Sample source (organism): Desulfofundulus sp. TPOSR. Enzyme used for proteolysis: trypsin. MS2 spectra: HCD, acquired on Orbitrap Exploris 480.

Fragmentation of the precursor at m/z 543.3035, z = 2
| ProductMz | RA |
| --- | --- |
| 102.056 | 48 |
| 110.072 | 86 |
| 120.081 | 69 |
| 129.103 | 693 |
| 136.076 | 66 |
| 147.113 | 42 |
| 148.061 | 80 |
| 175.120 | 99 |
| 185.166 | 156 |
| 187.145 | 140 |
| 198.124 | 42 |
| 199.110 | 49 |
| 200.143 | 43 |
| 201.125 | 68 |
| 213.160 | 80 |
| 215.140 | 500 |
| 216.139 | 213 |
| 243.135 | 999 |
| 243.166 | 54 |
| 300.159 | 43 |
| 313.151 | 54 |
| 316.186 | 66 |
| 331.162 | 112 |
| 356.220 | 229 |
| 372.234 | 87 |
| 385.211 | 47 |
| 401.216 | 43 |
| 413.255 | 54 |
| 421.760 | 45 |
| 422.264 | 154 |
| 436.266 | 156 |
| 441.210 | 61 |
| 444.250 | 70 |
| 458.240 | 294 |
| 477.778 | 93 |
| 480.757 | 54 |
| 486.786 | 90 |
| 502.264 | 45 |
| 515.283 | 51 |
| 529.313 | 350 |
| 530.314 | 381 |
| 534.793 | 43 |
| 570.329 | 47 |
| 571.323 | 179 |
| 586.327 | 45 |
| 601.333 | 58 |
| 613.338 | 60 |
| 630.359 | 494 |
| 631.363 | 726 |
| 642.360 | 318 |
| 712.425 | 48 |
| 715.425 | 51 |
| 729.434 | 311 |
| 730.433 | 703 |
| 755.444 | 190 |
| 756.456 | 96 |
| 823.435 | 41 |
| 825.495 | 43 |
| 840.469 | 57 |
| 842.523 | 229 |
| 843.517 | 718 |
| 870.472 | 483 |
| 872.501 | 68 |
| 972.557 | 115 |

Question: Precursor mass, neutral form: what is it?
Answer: From (m/z − 1.00728) × 2 we get 1084.592 Da.

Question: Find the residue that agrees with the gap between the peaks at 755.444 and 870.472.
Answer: The separation is 115.028, consistent with aspartate (D) at residue mass 115.027.

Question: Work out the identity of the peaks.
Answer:
ion	m/z
E immonium	102.056
y1	175.120
b2-H2O	198.124
b2-NH3	199.110
b2	216.139
int DLA	300.159
b3-H2O	313.151
b3	331.162
y4-NH3	441.210
b4	444.250
y4	458.240
b5	515.283
precursor-NH3 2+	534.793
y5	571.323
y6	642.360
y7	755.444
y8	870.472

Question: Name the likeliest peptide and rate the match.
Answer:
- SKDLALPGER [0.99]

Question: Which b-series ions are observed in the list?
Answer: b2, b3, b4 and b5.